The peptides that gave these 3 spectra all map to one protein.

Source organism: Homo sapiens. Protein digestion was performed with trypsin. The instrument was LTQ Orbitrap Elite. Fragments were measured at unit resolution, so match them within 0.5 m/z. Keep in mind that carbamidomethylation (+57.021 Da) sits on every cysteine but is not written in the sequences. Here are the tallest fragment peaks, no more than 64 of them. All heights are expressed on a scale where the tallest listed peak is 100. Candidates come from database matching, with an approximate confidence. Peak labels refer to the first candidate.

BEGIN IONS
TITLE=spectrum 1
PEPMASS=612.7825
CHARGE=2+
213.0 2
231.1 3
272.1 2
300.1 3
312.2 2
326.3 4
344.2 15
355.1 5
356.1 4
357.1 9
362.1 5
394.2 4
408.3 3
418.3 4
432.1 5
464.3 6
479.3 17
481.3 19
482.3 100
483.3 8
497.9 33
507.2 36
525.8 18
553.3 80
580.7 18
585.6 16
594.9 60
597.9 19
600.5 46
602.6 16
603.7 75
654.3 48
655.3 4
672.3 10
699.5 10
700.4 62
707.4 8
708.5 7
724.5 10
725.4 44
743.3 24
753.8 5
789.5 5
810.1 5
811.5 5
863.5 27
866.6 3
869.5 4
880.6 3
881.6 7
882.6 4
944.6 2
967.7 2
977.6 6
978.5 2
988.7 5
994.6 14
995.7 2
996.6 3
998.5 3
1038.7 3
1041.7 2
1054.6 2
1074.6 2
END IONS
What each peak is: 482.3: y4 | 553.3: y5 +A | 700.4: y6 +F | 863.5: y7 +Y | 994.6: y8 +M | 497.9: y8^2 | 231.1: b2 +ET | 362.1: b3 +M | 672.3: b5 +YF | 743.3: b6 +A | 1074.6: b9 +PSM(+15.99) | 464.3: y4-H2O | 344.2: b3-H2O | 507.2: b4-H2O | 654.3: b5-H2O | 725.4: b6-H2O | 603.7: p-H2O^2 | 483.3: y4 13C | 655.3: b5-H2O 13C | 995.7: y8 13C
Proposed peptide: ETMYFAPSM(+15.99)K(+4.03)
Posterior probability: 99%
Close rivals: none close

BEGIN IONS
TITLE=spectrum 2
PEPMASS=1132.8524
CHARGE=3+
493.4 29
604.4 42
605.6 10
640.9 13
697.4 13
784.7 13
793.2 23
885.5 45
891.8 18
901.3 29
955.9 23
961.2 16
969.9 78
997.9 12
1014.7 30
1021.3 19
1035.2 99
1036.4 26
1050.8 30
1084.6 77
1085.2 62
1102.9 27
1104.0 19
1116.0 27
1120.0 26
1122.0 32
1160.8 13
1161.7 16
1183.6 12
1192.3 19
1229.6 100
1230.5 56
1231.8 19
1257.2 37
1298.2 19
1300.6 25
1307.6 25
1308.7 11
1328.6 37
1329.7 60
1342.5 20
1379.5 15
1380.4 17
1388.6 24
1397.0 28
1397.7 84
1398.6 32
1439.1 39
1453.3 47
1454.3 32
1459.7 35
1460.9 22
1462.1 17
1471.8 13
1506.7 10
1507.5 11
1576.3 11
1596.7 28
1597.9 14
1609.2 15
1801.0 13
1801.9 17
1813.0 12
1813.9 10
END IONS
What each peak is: 493.4: y4 | 697.4: y6 +GF | 885.5: y8 +TS | 1229.6: y11 +SQE | 1328.6: y12 +V | 1459.7: y13 +M | 1596.7: y14 +H | 1813.0: y16 +SE | 1300.6: y22^2 | 1397.0: y24^2 +PP | 1506.7: y26^2 +GR(+6.02) | 1050.8: y27^3 +H | 604.4: b5 | 1307.6: b11 | 793.2: b13^2 +YN | 1801.0: b15 +SE | 969.9: b16^2 +H | 1035.2: b17^2 +M | 1084.6: b18^2 +V | 1192.3: b20^2 +SQ | 1379.5: b24^2 | 1298.2: b22-H2O^2 | 605.6: b5 13C | 1230.5: y11 13C | 1308.7: b11 13C | 1597.9: y14 13C | 1801.9: b15 13C | 1813.9: y16 13C
Proposed peptide: SCHGR(+6.02)PPPQHFYNSEHMVSQETSGFPSQR(+6.02)
Posterior probability: 99%
Close rivals: none close

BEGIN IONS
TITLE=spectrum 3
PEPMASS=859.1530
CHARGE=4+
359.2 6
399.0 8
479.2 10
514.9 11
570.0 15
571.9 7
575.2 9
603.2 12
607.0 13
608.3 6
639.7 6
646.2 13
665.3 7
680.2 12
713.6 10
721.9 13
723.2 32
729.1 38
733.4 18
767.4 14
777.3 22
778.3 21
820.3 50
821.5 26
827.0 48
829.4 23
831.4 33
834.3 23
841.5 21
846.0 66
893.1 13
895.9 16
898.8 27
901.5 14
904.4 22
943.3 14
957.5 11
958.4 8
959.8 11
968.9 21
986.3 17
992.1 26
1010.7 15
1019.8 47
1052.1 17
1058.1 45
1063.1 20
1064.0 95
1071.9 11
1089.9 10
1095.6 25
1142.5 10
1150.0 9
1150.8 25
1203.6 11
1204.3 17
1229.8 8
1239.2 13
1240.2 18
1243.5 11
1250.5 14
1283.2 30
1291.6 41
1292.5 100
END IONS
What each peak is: 359.2: y3 +HAK(+4.03) | 575.2: y5 +SE | 733.4: y7 +SA | 820.3: y8 +S | 957.5: y9 +H | 479.2: y9^2 | 514.9: y10^2 +A | 1142.5: y11 +N | 571.9: y11^2 | 721.9: y13^2 +NW | 603.2: y16^3 +VHQ | 968.9: y17^2 +E | 729.1: y19^3 +FT | 1150.0: y20^2 +D | 1243.5: y22^2 +GE | 1291.6: y23^2 +P | 723.2: b6 | 1250.5: b11 | 1203.6: b20^2 | 1239.2: b21^2 +A | 646.2: y6 or y17^3 | 821.5: y8 13C | 958.4: y9 13C
Proposed peptide: LK(+4.03)SEFNEPGEDFTEVHQNWNAHSSASEHAK(+4.03)
Posterior probability: 99%
Close rivals: none close

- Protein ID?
  H/ACA ribonucleoprotein complex non-core subunit NAF1 (NAF1, Q96HR8).

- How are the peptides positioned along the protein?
  ETMYFAPSMK (271-280), LKSEFNEPGEDFTEVHQNWNAHSSASEHAK (337-366), SCHGRPPPQHFYNSEHMVSQETSGFPSQR (385-413).

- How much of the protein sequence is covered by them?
  14%, that is 69 of 494 residues.